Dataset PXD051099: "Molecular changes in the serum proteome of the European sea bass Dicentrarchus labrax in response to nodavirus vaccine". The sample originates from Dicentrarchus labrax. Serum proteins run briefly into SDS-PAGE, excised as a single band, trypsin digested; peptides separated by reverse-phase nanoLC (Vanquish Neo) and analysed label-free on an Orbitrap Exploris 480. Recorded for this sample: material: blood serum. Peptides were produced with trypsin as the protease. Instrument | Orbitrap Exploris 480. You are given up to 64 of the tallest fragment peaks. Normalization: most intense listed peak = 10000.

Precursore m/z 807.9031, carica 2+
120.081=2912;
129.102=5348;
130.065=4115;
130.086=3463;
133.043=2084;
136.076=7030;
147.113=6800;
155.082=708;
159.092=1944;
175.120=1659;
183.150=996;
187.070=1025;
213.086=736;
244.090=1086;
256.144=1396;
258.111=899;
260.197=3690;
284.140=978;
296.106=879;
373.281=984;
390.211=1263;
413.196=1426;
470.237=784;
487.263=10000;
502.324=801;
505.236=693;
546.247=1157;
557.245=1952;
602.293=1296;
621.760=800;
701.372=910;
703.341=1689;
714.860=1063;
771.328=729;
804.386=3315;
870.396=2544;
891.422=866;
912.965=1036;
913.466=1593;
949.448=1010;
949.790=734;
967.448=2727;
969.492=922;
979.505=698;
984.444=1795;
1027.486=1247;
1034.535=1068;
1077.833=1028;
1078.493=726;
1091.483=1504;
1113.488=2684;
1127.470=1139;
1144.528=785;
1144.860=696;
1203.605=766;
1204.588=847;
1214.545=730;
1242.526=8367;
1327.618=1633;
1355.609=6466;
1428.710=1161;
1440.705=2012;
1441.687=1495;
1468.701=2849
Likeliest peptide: C(+39.99)LRPC(+57.02)TVNEELIK - 70%
Observed mass: 1613.792 Da
Peak labels:
129.10,y1-H2O
130.09,y1-NH3
133.04,Imm-C(cam)
147.11,y1
260.20,y2
373.28,y3
413.20,b3
502.32,y4
557.25,b9²⁺
621.76,b10²⁺
771.33,b6
870.40,b7
984.44,b8
1113.49,b9
1242.53,b10
1327.62,a11
1355.61,b11
1440.71,a12
1468.70,b12